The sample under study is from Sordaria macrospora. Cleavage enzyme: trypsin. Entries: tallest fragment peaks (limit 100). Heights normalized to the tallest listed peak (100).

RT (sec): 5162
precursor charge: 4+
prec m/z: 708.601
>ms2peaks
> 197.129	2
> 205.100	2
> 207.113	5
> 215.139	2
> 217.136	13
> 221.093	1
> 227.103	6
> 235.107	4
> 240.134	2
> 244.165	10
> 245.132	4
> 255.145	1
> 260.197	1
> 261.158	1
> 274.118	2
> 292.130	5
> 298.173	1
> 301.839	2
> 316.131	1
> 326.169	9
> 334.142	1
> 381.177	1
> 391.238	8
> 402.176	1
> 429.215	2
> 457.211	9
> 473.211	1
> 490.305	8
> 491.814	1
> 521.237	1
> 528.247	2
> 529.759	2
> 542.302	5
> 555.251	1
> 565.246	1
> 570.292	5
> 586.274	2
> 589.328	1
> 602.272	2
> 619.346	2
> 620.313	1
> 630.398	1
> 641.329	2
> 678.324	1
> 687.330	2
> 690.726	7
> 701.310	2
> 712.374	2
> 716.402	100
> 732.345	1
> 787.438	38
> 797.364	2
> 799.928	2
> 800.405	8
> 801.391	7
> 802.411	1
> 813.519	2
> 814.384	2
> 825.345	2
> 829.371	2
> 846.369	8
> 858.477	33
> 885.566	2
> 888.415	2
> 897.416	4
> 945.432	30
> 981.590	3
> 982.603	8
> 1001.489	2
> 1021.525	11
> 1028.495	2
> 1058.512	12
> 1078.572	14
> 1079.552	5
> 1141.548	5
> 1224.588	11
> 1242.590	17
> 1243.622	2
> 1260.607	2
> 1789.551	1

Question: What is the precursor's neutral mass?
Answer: 2830.375 Da, i.e. (m/z − 1.00728) × 4.

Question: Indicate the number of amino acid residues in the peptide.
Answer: 26 residues long.

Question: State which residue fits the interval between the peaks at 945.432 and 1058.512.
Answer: The gap is 113.080, which matches leucine or isoleucine (L/I), residue mass 113.084.

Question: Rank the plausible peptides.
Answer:
1. MLDNKDEVLTTMAGSFGYAAPEVMLK - 99%

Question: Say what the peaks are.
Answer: [(197.129, "internal LT-H2O"), (207.113, "internal SF-CO"), (215.139, "internal LT"), (217.136, "a2"), (221.093, "internal GY"), (227.103, "internal PE"), (235.107, "internal SF"), (240.134, "internal AAP"), (245.132, "b2"), (260.197, "y2"), (274.118, "internal GSF-H2O"), (292.130, "internal GSF"), (316.131, "internal TTM-H2O"), (326.169, "internal PEV"), (334.142, "internal TTM"), (391.238, "y3"), (457.211, "internal PEVM"), (490.305, "y4"), (529.759, "b9(2+)"), (570.292, "internal PEVML"), (619.346, "y5"), (687.330, "b12-H2O(2+)"), (716.402, "y6"), (787.438, "y7"), (846.369, "b7"), (858.477, "y8"), (897.416, "b17-NH3(2+)"), (945.432, "b8"), (1021.525, "y9"), (1058.512, "b9"), (1078.572, "y10"), (1141.548, "b10-H2O"), (1242.590, "b11-H2O"), (1260.607, "b11")]

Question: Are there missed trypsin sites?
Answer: 1 missed: after K5.

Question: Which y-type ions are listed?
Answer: y2, y3, y4, y5, y6, y7, y8, y9 and y10.

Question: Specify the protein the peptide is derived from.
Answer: calcium/calmodulin-dependent protein kinase (SMACR_04619, A0A8S9A796), residues 169 to 194.